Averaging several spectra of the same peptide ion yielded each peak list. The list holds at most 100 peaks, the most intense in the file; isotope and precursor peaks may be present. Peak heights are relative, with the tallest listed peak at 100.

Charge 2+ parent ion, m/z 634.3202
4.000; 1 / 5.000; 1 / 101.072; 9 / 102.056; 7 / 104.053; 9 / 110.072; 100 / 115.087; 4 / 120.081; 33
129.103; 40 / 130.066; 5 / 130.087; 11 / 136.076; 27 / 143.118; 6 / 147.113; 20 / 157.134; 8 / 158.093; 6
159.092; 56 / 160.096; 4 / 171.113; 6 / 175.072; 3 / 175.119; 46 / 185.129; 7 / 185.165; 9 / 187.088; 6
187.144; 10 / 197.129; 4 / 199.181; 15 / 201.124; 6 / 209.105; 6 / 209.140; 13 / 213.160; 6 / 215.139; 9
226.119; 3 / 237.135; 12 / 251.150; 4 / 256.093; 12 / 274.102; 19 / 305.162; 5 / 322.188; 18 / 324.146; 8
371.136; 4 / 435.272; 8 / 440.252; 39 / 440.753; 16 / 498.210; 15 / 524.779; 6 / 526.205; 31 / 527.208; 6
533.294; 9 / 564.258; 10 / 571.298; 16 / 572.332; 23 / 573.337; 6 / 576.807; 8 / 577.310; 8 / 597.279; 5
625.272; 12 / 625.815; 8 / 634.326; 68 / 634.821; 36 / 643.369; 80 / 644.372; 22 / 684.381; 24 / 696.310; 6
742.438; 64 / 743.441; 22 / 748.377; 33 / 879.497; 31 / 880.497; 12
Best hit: DSWHVAHIFR (near certain)
Calculated monoisotopic mass: 1266.6258 Da
Backbone bonds with an ion: 9 of 9
Species: Escherichia coli
Fragment ions:
| m/z | ion |
|---|---|
| 110.07 | Imm-H |
| 120.08 | Imm-F |
| 143.12 | int VA-CO |
| 158.09 | y1-NH3 |
| 159.09 | Imm-W |
| 160.10 | Imm-W iso1 |
| 171.11 | int VA |
| 175.07 | a2 |
| 175.12 | y1 |
| 209.11 | int AH |
| 209.14 | int HV-CO |
| 237.14 | int HV |
| 251.15 | int HI |
| 305.16 | y2-NH3 |
| 322.19 | y2 |
| 324.15 | int WH |
| 371.14 | b3-H2O |
| 435.27 | y3 |
| 440.25 | y7++ |
| 440.75 | y7++ iso1 |
| 498.21 | a4 |
| 524.78 | y8-NH3++ |
| 526.21 | b4 |
| 527.21 | b4 iso1 |
| 533.29 | y8++ |
| 572.33 | y4 |
| 573.34 | y4 iso1 |
| 576.81 | y9++ |
| 577.31 | y9++ iso1 |
| 597.28 | a5 |
| 625.27 | b5 |
| 625.82 | precursor-NH3++ |
| 634.33 | precursor++ |
| 634.82 | precursor++ iso1 |
| 643.37 | y5 |
| 644.37 | y5 iso1 |
| 696.31 | b6 |
| 742.44 | y6 |
| 743.44 | y6 iso1 |
| 879.50 | y7 |
| 880.50 | y7 iso1 |

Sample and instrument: The sample derives from Escherichia coli. The peptide ions were fragmented by HCD.